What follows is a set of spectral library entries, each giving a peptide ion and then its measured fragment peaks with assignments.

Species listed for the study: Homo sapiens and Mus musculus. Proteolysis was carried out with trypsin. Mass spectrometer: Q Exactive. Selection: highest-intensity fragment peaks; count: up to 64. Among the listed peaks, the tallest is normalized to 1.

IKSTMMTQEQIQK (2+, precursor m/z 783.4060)
  1324.624 | 0.40 (y11)
  1306.610 | 0.04 (y11-18)
  1291.638 | 0.04 (b11)
  1237.591 | 0.11 (y10)
  1178.556 | 0.05 (b10)
  1136.546 | 0.09 (y9)
  1050.477 | 0.03
  1005.503 | 0.14 (y8)
  945.436 | 0.02
  937.381 | 0.02
  921.440 | 0.02
  919.522 | 0.02
  874.463 | 0.13 (y7)
  775.388 | 0.03 (b7-18)
  774.897 | 0.05 (parent-17^2)
  774.406 | 0.06 (parent-18^2)
  773.416 | 0.05 (y6)
  765.893 | 0.02
  765.381 | 0.02
  756.390 | 0.02 (y6-17)
  752.392 | 0.02
  746.399 | 0.02
  726.863 | 0.18 (y12^2)
  718.354 | 0.02 (y12-17^2)
  717.855 | 0.02 (y12-18^2)
  692.348 | 0.03 (b6)
  645.357 | 0.05 (y5)
  561.316 | 0.02
  540.194 | 0.02
  516.315 | 0.05 (y4)
  512.198 | 0.03
  485.310 | 0.02
  476.218 | 0.03
  464.196 | 0.07
  447.169 | 0.02
  409.153 | 0.05
  388.256 | 0.05 (y3)
  381.158 | 0.05
  375.205 | 0.05
  345.176 | 0.03
  343.161 | 0.03
  329.218 | 0.07 (b3)
  327.166 | 0.02
  311.208 | 0.02 (b3-18)
  302.118 | 0.02
  275.171 | 0.09 (y2)
  272.171 | 0.03
  258.144 | 0.07 (y2-17)
  258.109 | 0.02 (int(QE))
  257.161 | 0.06 (y2-18)
  244.165 | 0.23
  244.129 | 0.03
  244.093 | 0.04
  242.186 | 0.17 (b2)
  242.151 | 0.02 (int(QI))
  240.133 | 0.02
  226.155 | 0.04
  225.160 | 0.02 (b2-17)
  197.164 | 0.03
  175.118 | 0.02
  147.113 | 0.08 (y1)
  136.075 | 0.02
  130.086 | 0.04 (y1-17)
  129.102 | 1.00 (y1-18)
How sure: 99%